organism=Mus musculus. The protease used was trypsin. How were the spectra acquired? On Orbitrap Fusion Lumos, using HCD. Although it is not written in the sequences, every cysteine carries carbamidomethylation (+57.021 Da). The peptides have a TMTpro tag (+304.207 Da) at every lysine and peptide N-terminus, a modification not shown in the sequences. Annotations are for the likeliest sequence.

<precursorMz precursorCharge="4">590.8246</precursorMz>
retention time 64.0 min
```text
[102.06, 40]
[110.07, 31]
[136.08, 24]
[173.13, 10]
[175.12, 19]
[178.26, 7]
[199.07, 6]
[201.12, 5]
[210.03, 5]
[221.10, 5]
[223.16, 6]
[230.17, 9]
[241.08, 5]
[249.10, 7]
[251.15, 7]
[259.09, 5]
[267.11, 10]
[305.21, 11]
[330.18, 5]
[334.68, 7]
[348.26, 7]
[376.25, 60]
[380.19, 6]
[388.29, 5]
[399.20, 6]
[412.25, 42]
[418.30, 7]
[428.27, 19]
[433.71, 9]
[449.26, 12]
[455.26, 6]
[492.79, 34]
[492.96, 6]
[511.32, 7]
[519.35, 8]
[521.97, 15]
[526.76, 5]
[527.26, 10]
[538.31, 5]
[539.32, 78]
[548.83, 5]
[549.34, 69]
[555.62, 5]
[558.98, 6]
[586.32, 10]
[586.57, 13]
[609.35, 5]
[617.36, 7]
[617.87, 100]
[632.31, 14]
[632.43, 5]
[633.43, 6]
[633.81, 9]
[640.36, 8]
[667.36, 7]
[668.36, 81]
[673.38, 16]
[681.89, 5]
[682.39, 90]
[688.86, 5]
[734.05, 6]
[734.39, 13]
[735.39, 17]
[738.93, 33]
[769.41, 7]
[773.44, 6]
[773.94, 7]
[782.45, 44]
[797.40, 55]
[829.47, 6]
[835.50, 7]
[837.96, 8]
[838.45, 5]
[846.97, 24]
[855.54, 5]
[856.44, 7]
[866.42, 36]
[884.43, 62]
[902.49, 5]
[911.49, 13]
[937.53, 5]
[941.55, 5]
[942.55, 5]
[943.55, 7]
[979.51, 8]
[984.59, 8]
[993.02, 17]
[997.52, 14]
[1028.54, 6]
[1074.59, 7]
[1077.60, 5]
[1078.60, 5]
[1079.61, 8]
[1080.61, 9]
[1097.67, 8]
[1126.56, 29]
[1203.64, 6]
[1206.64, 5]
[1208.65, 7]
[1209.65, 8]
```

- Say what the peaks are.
  y1 175.12; y4 855.54; y4^2 428.27; y5^2 492.79; y6 1097.67; y6^2 549.34; y7^2 617.87; y7^3 412.25; y8^2 682.39; y8^3 455.26; y9^2 738.93; y9^3 492.96; y10^2 782.45; y10^3 521.97; y11^2 846.97; y12^2 911.49; y13^2 993.02; b1 376.25; b2 539.32; b3 668.36; b4 797.40; b5 884.43; b6 997.52; b7 1126.56; b8^2 632.31; b9^2 688.86; y7-NH3^2 609.35; y8-H2O^2 673.38; y10-H2O^2 773.44; y10-NH3^2 773.94; y11-H2O^2 837.96; y11-NH3^2 838.45; y12-H2O^2 902.49; b5-H2O 866.42; b6-H2O 979.51; a1 348.26; a2 511.32; a3 640.36; a4 769.41; a5 856.44; precursor-H2O^4 586.32; precursor-NH3^4 586.57; internal-SL-CO 173.13; internal-SL 201.12; internal-HL-CO 223.16; internal-EE-H2O 241.08; internal-EH-H2O 249.10; internal-HL 251.15; internal-EE 259.09; internal-EH 267.11; internal-LEH 380.19; imm. E 102.06; imm. H 110.07; imm. Y 136.08; cleaved tag 305.21

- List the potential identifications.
  AYEESLEHLETFKR [99%]

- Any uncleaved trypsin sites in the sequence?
  No cut occurred after K13, so the count is 1.